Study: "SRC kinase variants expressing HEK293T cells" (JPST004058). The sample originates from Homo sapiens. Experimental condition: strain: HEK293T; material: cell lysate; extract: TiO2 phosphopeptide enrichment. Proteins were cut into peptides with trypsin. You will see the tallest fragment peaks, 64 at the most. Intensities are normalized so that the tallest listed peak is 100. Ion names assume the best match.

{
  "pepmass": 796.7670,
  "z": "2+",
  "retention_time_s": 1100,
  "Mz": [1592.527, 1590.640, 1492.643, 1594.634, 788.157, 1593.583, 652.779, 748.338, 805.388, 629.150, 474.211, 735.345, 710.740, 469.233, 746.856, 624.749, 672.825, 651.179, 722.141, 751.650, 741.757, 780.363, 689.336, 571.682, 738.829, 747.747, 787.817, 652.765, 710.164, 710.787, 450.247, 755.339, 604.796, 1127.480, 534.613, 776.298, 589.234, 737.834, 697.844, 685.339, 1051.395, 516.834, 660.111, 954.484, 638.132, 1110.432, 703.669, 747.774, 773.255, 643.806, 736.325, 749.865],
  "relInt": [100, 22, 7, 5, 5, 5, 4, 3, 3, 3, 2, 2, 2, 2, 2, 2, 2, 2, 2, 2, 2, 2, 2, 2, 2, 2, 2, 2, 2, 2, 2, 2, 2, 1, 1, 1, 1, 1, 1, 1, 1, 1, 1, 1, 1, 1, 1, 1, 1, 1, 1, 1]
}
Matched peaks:
- y8 2+, 589.234
- y9 2+, 710.740
- prec-H3PO4 2+, 747.774
- b5, 788.157
- y6, 805.388
- prec, 1592.527
Sequences that fit:
  GDY(ph)Y(ph)EAHQMYR (probable)
Modifications: phosphorylation on Y3 and phosphorylation on Y4; Elemental formula: C63H87N17O26P2S; Monoisotopic mass: 1591.5204 Da; Backbone bonds with an ion: 3 of 10; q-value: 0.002; Source protein: Golgi to ER traffic protein 4 homolog (GET4, Q7L5D6); Location: 37-47; Taxon: Homo sapiens; Precursor neutral mass: 1591.519 Da